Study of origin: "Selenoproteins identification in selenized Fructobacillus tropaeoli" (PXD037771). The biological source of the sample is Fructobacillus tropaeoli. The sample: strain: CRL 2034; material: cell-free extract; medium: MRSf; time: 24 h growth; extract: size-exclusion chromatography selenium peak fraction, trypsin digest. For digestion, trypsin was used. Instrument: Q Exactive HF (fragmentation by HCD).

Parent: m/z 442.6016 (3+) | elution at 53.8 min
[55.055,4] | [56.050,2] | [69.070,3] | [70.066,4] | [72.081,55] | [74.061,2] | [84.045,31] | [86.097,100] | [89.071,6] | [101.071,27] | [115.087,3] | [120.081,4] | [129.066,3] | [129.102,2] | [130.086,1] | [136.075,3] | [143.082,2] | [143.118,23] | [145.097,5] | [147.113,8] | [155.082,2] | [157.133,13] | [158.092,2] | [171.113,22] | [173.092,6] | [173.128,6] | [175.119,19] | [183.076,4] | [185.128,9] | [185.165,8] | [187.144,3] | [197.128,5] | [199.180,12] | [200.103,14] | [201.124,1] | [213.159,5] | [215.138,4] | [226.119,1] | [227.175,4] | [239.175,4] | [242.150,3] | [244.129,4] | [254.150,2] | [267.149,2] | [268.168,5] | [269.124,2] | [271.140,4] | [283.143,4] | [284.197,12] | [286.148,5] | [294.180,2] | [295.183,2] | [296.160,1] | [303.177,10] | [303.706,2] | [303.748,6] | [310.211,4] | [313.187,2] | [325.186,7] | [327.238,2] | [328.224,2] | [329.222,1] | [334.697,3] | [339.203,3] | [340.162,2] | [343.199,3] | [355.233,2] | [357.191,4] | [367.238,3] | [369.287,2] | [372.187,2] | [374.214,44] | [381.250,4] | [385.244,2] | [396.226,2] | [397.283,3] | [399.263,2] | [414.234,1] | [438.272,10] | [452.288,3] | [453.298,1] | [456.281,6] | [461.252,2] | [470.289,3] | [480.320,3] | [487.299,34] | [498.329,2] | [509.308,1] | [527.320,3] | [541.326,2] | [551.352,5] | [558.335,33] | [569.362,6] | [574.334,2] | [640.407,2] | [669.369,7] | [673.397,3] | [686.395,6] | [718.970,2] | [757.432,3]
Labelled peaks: 175.119 = y1 +R; 303.177 = y2 +Q; 374.214 = y3 +A; 487.299 = y4 +L; 558.335 = y5 +A; 686.395 = y6 +Q; 757.432 = y7 +A; 171.113 = b2 +VA; 284.197 = b3 +I; 397.283 = b4 +I; 498.329 = b5 +T; 569.362 = b6 +A; 640.407 = b7 +A; 158.092 = y1-NH3; 286.148 = y2-NH3; 357.191 = y3-NH3; 669.369 = y6-NH3; 480.320 = b5-H2O; 551.352 = b6-H2O; 143.118 = a2; 369.287 = a4; 115.087 = int(AA-CO); 143.082 = int(AA); 145.097 = int(TA-CO); 155.082 = int(TA-H2O); 157.133 = int(AI-CO); 173.092 = int(TA); 185.128 = int(AI); 187.144 = int(IT-CO); 197.128 = int(IT-H2O); 199.180 = int(II-CO); 200.103 = int(AQ); 215.138 = int(IT); 226.119 = int(TAA-H2O); 227.175 = int(II); 244.129 = int(TAA); 271.140 = int(AAQ); 310.211 = int(IIT-H2O); 313.187 = int(QAL); 328.224 = int(IIT); 372.187 = int(TAAQ); 399.263 = int(AIIT); 72.081 = immonium V; 74.061 = immonium T; 84.045 = immonium Q-NH3; 86.097 = immonium L/I; 101.071 = immonium Q
Suggested sequence: VAIITAAQALAQR (confident, 99%)
Bonds covered: 11 of 12; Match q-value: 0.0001; Organism: Fructobacillus tropaeoli; Precursor neutral mass: 1324.783 Da